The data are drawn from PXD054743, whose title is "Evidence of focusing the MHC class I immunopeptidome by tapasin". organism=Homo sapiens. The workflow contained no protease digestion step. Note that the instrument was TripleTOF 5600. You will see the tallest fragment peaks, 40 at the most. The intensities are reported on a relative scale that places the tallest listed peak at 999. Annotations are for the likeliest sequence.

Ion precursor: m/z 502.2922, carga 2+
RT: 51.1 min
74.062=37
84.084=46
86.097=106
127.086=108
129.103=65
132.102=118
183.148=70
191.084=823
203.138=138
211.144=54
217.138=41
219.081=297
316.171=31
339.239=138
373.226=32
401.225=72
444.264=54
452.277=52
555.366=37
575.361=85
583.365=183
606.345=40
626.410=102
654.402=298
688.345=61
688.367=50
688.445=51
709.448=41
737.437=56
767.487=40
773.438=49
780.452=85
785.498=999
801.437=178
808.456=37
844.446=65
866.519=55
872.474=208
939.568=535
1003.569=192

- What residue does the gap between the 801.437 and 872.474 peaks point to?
  Peak-to-peak difference 71.037; matches alanine (A), residue mass 71.037.

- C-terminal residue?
  The residue is leucine or isoleucine (L/I).

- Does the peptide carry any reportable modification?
  Yes. To report: oxidation on M1.

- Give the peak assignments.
  86.10  L/I immonium
132.10  y1
183.15  internal PL-CO
191.08  a2
203.14  y2
211.14  internal PL
219.08  b2
316.17  internal MLA
339.24  internal PLK
373.23  internal LKM
401.23  b7 2+
444.26  internal KMLA
575.36  y5
583.37  internal PLKML
654.40  internal PLKMLA
688.35  b6
688.45  y6
737.44  b7-CH4SO
773.44  a7
785.50  y7
801.44  b7
872.47  b8
1003.57  prec

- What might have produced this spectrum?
  M(+15.99)APLKMLAL
P(correct): 99%
Other contenders: none in contention

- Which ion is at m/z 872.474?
  What appears at m/z 872.474 is b8, namely the first 8 residues (MAPLKMLA), charge 1+.

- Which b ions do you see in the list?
  b2, b6, b7 and b8.